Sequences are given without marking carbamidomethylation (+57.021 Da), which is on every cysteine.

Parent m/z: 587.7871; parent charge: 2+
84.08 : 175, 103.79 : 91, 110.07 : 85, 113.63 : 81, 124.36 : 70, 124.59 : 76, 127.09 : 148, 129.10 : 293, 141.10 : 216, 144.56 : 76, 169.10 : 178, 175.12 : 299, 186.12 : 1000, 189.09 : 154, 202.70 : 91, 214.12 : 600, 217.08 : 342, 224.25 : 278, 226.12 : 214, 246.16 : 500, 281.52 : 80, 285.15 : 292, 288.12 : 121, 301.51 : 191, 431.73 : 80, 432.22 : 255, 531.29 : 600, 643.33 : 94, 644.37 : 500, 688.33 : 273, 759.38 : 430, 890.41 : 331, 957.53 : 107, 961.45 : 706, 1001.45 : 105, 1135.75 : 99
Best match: NVAMAAQNEAR [99%]
Chemical formula: C46H79N17O17S
Mass error: +3.1 ppm
Share of listed intensity explained: 48%
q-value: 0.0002
Residues the ladder does not order: N1-V2, A6-E9
Ion assignments: y1 = 175.12 | a2 = 186.12 | b2 = 214.12 | y2 = 246.16 | b3 = 285.15 | y6 = 688.33 | y7 = 759.38 | y8 = 890.41 | y9 = 961.45
Likely co-fragmented peptide: SEANKIVGEAR [z=2] - b2 = 217.08 | b3 = 288.12 | y4 = 432.22 | y5 = 531.29 | y6 = 644.37

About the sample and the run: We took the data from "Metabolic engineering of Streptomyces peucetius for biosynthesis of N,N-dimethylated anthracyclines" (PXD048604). Sample species: Streptomyces peucetius subsp. caesius. Digest: trypsin. Spectra were acquired by HCD fragmentation; the instrument was Q Exactive HF.